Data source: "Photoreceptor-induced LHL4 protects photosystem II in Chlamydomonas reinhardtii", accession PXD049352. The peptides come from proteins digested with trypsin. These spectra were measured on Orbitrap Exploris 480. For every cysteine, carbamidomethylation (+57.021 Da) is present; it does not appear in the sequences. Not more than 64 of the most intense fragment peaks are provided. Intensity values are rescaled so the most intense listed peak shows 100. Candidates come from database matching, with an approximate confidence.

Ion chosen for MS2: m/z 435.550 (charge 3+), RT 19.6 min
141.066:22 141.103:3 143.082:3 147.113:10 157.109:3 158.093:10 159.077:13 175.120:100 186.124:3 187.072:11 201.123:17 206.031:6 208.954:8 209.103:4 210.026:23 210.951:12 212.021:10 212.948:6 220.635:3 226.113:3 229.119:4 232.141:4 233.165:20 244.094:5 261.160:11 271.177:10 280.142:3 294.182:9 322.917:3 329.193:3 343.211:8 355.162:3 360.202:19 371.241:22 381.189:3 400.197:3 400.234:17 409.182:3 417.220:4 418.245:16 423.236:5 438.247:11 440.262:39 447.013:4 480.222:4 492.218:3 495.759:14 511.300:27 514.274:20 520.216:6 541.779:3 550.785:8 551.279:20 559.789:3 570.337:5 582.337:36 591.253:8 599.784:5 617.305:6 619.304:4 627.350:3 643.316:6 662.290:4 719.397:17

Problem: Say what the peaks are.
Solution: 175.120 -> y1+ +R | 343.211 -> y3+ +PA | 440.262 -> y4+ +P | 220.635 -> y4++ | 511.300 -> y5+ +A | 582.337 -> y6+ +A | 719.397 -> y7+ +H | 360.202 -> y7++ | 438.247 -> y9++ +GV | 495.759 -> y10++ +N[Deamidated] | 559.789 -> y11++ +Q | 617.305 -> y12++ +D | 187.072 -> b2+ +AD | 157.109 -> y1-H2O+ | 158.093 -> y1-NH3+ | 423.236 -> y4-NH3+ | 551.279 -> y11-NH3++ | 159.077 -> a2+ | 143.082 -> int(AA) | 209.103 -> int(HA) | 244.094 -> int(DQ) | 280.142 -> int(HAA) | 409.182 -> int(N[Deamidated]GVH)

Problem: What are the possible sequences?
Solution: ADQN[Deamidated]GVHAAPPAR (near certain, 99%)

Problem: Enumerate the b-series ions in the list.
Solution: b2.